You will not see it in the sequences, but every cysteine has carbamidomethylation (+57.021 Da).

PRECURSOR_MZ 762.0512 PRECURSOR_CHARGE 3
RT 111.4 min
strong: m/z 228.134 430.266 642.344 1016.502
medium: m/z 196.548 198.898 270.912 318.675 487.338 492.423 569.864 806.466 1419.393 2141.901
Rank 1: INIAVFHPNFDPNYPDSPVK
Conf.: 0.60
Other contenders: other 0.40
Observed mass: 2283.132 Da
Identified fragments:
228.134 b2
430.266 y4
642.344 y6
1016.502 y9

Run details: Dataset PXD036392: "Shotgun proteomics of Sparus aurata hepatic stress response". The origin of the sample is Sparus aurata. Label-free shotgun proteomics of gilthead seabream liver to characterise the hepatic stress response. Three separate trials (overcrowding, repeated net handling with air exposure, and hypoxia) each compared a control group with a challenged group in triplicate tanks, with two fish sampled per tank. Conditions of this sample: material: liver; trial: hypoxia; time: 48 h. Peptides were produced with trypsin as the protease. Measured on Q Exactive.